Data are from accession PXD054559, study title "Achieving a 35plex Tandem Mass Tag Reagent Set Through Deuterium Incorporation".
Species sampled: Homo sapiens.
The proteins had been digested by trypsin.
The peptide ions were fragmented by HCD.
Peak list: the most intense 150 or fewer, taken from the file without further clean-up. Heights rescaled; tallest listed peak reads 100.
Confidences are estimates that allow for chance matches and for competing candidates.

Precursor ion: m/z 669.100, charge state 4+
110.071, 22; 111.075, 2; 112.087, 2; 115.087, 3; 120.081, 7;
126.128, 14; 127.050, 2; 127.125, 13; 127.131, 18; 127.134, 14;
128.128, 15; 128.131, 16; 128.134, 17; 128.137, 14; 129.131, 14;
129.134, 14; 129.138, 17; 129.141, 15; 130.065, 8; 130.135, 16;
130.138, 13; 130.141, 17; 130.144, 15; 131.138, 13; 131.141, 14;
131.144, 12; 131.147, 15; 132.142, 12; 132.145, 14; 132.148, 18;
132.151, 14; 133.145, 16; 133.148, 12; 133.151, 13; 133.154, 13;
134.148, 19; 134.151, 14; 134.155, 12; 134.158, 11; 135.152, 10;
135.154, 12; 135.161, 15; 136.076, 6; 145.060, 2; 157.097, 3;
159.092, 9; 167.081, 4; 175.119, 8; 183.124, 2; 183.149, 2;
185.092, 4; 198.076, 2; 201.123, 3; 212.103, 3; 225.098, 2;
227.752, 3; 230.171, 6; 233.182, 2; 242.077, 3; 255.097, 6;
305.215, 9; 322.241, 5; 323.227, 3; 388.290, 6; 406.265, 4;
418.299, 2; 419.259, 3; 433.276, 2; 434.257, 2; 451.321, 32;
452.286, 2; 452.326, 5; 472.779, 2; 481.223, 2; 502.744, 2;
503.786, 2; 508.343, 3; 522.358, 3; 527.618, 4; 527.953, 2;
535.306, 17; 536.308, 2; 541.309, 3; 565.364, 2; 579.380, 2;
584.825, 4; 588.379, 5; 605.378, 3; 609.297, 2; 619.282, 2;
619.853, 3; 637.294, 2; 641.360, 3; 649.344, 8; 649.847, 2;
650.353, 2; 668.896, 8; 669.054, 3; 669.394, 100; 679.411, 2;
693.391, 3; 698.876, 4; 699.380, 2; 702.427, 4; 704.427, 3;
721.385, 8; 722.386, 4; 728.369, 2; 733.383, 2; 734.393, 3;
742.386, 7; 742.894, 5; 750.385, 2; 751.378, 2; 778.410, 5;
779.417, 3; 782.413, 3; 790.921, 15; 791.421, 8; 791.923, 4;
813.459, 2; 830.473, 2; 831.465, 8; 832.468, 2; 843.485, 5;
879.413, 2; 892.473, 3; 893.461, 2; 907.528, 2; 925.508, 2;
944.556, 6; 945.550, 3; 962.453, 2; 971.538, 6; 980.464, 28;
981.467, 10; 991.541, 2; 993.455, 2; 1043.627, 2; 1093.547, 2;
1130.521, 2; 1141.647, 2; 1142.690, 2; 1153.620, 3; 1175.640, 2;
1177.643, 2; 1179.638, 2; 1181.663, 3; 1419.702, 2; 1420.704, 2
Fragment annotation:
451.32	y1
980.46	b6
110.07	immonium H
134.15	reporter ion
132.15	reporter ion
127.13	reporter ion
128.13	reporter ion
129.14	reporter ion
130.14	reporter ion
535.31	b2
133.15	reporter ion
128.13	reporter ion
130.14	reporter ion
130.14	reporter ion
790.92	y11++
129.14	reporter ion
131.15	reporter ion
135.16	reporter ion
128.13	reporter ion
128.14	reporter ion
131.14	reporter ion
132.15	reporter ion
129.13	reporter ion
129.13	reporter ion
127.13	reporter ion
126.13	reporter ion
132.15	reporter ion
134.15	reporter ion
131.14	reporter ion
133.15	reporter ion
127.13	reporter ion
133.15	reporter ion
130.14	reporter ion
132.14	reporter ion
135.15	reporter ion
131.14	reporter ion
133.15	reporter ion
134.16	reporter ion
134.16	reporter ion
135.15	reporter ion
981.47	b6 isotope
159.09	immonium W
305.22	intact tag
649.34	y8++
791.42	y11++ isotope
721.39	b3
831.47	y4
742.39	y10++
944.56	y5
742.89	y10++ isotope
588.38	y2
778.41	b4
452.33	y1 isotope
702.43	y3
584.83	y7++
722.39	b3 isotope
185.09	int PS
698.88	y9++
406.27	b1
527.62	y11+++
791.92	y11++ 2nd isotope
167.08	int PS-H2O
782.41	y11-NH3++
157.10	int PS-CO
693.39	a3
541.31	y6++
945.55	y5 isotope
779.42	b4 isotope
1093.55	b7
637.29	int PSVESH
699.38	y9++ isotope
127.05	int GS-H2O
813.46	y4-H2O
527.95	y11+++ isotope
225.10	int SH
649.85	y8++ isotope
472.78	y5++
650.35	y8++ 2nd isotope
962.45	b6-H2O
832.47	y4 isotope
145.06	int GS
536.31	b2 isotope
111.08	immonium H isotope
733.38	y10-H2O++
Interpretation: (tmtpro)-TEWGSDLPSVESHLENHK(tmtpro)
Probability: 0.99
Molecular formula: C105[13C]14H183N27[15N]4O38
Matched intensity: 73%
Cleavages seen: 16 of 17
From protein: Dystonin (DST, Q03001)
Protein's organism: Homo sapiens